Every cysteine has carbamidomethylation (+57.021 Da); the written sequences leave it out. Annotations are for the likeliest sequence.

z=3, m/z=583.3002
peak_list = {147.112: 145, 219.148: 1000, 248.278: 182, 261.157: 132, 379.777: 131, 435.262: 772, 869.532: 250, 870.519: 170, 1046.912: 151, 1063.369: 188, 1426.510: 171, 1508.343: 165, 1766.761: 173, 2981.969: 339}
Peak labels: 147.112 [y1] | 261.157 [y2] | 869.532 [y7] | 435.262 [y7^2] | 219.148 [a2]
Sequences that fit:
  FVETGETDPREIINK, probability 60%
Precursor neutral mass: 1746.879 Da

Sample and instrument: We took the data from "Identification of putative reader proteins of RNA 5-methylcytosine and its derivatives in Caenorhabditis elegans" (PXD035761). Origin (species): Caenorhabditis elegans. The digest was prepared with trypsin. The experiment used Q Exactive as its mass spectrometer. Fragment m/z values are singly charged equivalents where a charge could be assigned, and as recorded otherwise.